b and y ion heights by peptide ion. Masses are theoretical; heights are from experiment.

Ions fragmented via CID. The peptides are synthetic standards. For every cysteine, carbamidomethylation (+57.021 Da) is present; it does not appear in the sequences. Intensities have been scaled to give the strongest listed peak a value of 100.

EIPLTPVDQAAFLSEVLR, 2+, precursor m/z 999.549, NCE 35
516.314 1 y4
554.318 5 b5
603.346 4 y5
716.430 3 y6
722.893 5 y13 2+
773.417 5 y14 2+
863.499 4 y7
865.467 3 b8
878.486 100 y16 2+
934.536 3 y8
1005.573 1 y9
1133.631 3 y10
1135.599 2 b11
1248.658 2 y11
1282.668 1 b12
1395.752 2 b13
1444.779 26 y13
1545.827 3 y14

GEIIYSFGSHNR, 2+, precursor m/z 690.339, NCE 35
289.162 6 y2
300.155 27 b3
359.175 2 y6 2+
402.691 3 y7 2+
413.239 11 b4
426.221 8 y3
484.223 19 y8 2+
513.253 14 y4
540.765 38 y9 2+
570.274 45 y5
576.303 6 b5
597.307 34 y10 2+
661.828 2 y11 2+
663.335 5 b6
717.343 39 y6
804.375 93 y7
810.403 3 b7
867.425 2 b8
954.457 1 b9
967.438 100 y8
1080.522 20 y9
1091.516 7 b10
1193.606 2 y10
1205.559 4 b11

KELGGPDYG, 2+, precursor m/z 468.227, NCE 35
239.103 17 y2
258.145 3 b2
349.179 3 b7 2+
354.130 2 y3
371.229 31 b3
428.250 12 b4
430.711 100 b8 2+
451.182 12 y4
485.272 11 b5
508.204 8 y5
565.225 21 y6
582.325 2 b6
678.309 11 y7
697.352 50 b7
807.352 3 y8
860.415 8 b8

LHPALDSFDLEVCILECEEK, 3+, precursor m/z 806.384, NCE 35
251.150 3 b2
266.666 3 b5 2+
276.155 5 y2
283.118 3 y4 2+
324.179 2 b6 2+
348.203 3 b3
404.181 5 y6 2+
405.198 4 y3
419.240 5 b4
441.229 5 b8 2+
460.723 5 y7 2+
498.743 6 b9 2+
532.324 13 b5
540.739 23 y8 2+
555.285 18 b10 2+
565.229 63 y4
590.273 20 y9 2+
619.806 51 b11 2+
647.351 19 b6
654.794 11 y10 2+
669.340 58 b12 2+
694.271 95 y5
711.336 24 y11 2+
734.383 12 b7
749.356 63 b13 2+
768.850 15 y12 2+
842.384 4 y13 2+
862.440 93 b15 2+
881.452 22 b8
885.900 8 y14 2+
920.439 27 y7
926.961 54 b16 2+
943.413 5 y15 2+
996.479 12 b9
999.955 11 y16 2+
1006.976 28 b17 2+
1035.474 4 y17 2+
1071.498 38 b18 2+
1080.470 78 y8
1084.000 21 y18 2+
1109.563 11 b10
1136.019 100 b19 2+
1152.530 6 y19 2+
1179.538 33 y9
1238.605 22 b11
1308.581 6 y10
1337.674 14 b12
1497.704 3 b13
1610.788 1 b14

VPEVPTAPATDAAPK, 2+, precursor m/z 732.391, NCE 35
244.166 2 y2
326.171 18 b3
386.240 3 y4
425.239 19 b4
520.275 8 y11 2+
569.809 4 y12 2+
623.340 1 b6
682.856 13 y14 2+
694.377 5 b7
770.404 14 y8
841.441 3 y9
942.489 3 y10
1039.542 100 y11
1078.542 3 b11
1138.610 4 y12
1220.616 4 b13
1267.653 3 y13

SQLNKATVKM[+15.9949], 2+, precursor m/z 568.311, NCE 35
166.053 10 y1
216.098 45 b2
294.148 39 y2
329.182 19 b3
393.217 23 y3
421.740 3 b8 2+
443.225 13 b4
460.765 39 y8 2+
485.788 19 b9 2+
494.264 32 y4
524.795 6 y9 2+
642.357 32 b6
693.396 19 y6
743.405 26 b7
807.439 48 y7
842.473 100 b8
920.523 48 y8
970.568 52 b9

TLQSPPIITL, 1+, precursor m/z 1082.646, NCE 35
556.370 3 y5
653.423 97 y6
737.419 27 b7
740.455 28 y7
850.503 100 b8
868.514 8 y8
951.551 29 b9

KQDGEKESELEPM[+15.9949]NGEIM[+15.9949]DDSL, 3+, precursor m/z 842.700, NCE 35
372.188 2 b3
408.198 2 b7 2+
429.209 1 b4
516.236 4 b9 2+
558.252 5 b5
572.778 16 b10 2+
596.223 4 y5
637.299 100 b11 2+
685.825 2 b12 2+
686.347 2 b6
709.307 6 y6
759.343 10 b13 2+
815.389 7 b7
816.365 9 b14 2+
895.371 3 y8
902.421 2 b8
909.397 13 b16 2+
965.939 17 b17 2+
984.924 1 y17 2+
1009.414 4 y9
1039.456 11 b18 2+
1077.956 5 y19 2+
1096.970 4 b19 2+
1135.470 2 y20 2+
1144.548 1 b10
1154.483 13 b20 2+
1156.450 1 y10
1197.999 2 b21 2+
1253.502 43 y11
1273.591 2 b11
1382.545 5 y12